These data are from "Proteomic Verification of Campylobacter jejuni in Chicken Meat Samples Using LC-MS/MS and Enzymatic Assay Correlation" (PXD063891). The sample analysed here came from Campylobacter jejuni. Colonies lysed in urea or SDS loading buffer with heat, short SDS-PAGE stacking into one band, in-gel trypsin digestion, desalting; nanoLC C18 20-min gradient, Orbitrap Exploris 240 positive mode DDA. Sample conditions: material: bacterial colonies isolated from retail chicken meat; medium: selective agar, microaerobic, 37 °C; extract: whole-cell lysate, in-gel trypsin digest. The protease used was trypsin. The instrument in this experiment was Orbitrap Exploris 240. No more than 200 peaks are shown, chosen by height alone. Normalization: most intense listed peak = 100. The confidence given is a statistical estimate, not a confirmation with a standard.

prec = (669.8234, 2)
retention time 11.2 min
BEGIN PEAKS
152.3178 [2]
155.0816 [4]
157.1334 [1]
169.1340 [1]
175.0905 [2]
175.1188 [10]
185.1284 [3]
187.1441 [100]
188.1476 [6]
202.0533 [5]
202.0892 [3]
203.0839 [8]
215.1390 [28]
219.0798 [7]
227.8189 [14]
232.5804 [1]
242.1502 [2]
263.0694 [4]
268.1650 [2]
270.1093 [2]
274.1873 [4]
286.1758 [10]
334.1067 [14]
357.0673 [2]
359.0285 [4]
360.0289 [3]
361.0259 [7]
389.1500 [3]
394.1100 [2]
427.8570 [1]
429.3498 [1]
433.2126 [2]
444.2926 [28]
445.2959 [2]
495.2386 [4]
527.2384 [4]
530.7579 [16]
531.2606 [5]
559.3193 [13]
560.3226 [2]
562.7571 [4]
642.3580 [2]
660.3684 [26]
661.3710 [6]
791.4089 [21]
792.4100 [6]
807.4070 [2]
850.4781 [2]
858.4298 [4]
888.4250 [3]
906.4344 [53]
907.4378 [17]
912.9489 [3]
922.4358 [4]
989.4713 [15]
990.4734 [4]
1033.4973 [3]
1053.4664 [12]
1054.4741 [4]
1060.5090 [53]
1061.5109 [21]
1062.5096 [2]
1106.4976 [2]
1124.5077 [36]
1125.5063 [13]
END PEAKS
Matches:
1. TIAM(+15.99)DMTDGLVR (prob. 0.99)
Mods: oxidation on M4
Theoretical neutral mass: 1337.6319 Da
Intensity explained: 87%
Backbone bonds with an ion: 9 of 11
Neutral mass: 1337.632 Da
Order not shown by the fragments: T1-I2, G9-L10
Peak assignments: 175.1188 is y1 +R, 274.1873 is y2 +V, 444.2926 is y4 +GL, 559.3193 is y5 +D, 660.3684 is y6 +T, 791.4089 is y7 +M, 906.4344 is y8 +D, 1053.4664 is y9 +M(+15.99), 527.2384 is y9^2, 1124.5077 is y10 +A, 562.7571 is y10^2, 215.1390 is b2 +TI, 286.1758 is b3 +A, 433.2126 is b4 +M(+15.99), 642.3580 is y6-H2O, 888.4250 is y8-H2O, 989.4713 is y9-CH4SO, 495.2386 is y9-CH4SO^2, 1060.5090 is y10-CH4SO, 1106.4976 is y10-H2O, 530.7579 is y10-CH4SO^2, 268.1650 is b3-H2O, 187.1441 is a2, 157.1334 is int(IA-CO), 185.1284 is int(IA), 219.0798 is int(AM(+15.99)), 263.0694 is int(M(+15.99)D), 334.1067 is int(AM(+15.99)D), 394.1100 is int(M(+15.99)DM), 188.1476 is a2+i, 445.2959 is y4+i, 531.2606 is y10-CH4SO^2+i, 560.3226 is y5+i, 661.3710 is y6+i, 792.4100 is y7+i, 907.4378 is y8+i, 990.4734 is y9-CH4SO+i, 1054.4741 is y9+i, 1061.5109 is y10-CH4SO+i, 1062.5096 is y10-CH4SO+2i, 1125.5063 is y10+i